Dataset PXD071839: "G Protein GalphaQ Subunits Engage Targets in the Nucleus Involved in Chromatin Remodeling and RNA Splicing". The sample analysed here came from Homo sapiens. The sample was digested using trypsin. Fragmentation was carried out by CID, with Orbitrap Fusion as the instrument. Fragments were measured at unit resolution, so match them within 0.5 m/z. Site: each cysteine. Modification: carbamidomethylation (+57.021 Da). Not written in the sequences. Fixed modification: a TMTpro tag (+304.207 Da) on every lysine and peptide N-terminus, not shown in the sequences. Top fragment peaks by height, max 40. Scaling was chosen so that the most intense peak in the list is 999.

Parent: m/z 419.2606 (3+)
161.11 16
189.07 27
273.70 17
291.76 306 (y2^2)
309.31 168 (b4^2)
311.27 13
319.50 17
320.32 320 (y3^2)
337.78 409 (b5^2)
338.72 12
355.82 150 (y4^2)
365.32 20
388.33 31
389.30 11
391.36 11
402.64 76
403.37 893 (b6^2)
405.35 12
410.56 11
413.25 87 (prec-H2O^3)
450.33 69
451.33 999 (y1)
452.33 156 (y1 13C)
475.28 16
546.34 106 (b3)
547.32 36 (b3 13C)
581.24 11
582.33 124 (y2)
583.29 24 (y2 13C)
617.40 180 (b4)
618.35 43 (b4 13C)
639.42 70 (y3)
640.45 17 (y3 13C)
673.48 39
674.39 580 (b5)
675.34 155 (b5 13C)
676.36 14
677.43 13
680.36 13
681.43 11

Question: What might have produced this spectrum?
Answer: GIAAGMK
P(correct): 0.99

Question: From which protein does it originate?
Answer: Ephrin type-B receptor 1 (EPHB1, P54762), residues 727 to 733 (shared; other genes: 3).